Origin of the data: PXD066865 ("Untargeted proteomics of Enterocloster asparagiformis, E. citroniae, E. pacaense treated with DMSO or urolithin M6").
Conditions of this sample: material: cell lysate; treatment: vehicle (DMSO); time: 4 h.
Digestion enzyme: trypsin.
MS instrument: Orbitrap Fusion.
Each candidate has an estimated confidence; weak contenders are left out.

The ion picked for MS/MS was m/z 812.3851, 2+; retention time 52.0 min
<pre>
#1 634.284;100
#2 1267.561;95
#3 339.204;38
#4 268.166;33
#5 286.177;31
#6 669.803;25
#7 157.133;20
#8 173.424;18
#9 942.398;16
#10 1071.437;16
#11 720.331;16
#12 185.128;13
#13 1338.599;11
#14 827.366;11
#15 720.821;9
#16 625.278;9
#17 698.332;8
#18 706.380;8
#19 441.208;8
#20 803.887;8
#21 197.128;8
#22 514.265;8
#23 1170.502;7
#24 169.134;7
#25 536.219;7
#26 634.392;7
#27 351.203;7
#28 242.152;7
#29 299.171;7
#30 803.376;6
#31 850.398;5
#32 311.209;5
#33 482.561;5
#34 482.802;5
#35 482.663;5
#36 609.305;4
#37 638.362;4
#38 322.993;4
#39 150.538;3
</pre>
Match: ALTAPVEDEEQHER [confident]
Mods: none; Intensity explained: 80%; Bond coverage: 8 of 13; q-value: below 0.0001; Source protein: S1 RNA binding domain protein (CLOSTASPAR_06517, C0DB62); Position in protein: 224-237; Protein's organism: [Clostridium] asparagiforme; Order taken from the database: A1-L2, E10-R14
Matched peaks:
157.133 a2
169.134 internal-PV-CO
185.128 b2
197.128 internal-PV
268.166 b3-H2O
286.177 b3
339.204 b4-H2O
536.219 y8^2
625.278 y10-H2O^2
634.284 y10^2
669.803 y11^2
698.332 y5
720.331 y12^2
803.376 precursor-H2O^2
803.887 precursor-NH3^2
827.366 y6
942.398 y7
1071.437 y8
1170.502 y9
1267.561 y10
1338.599 y11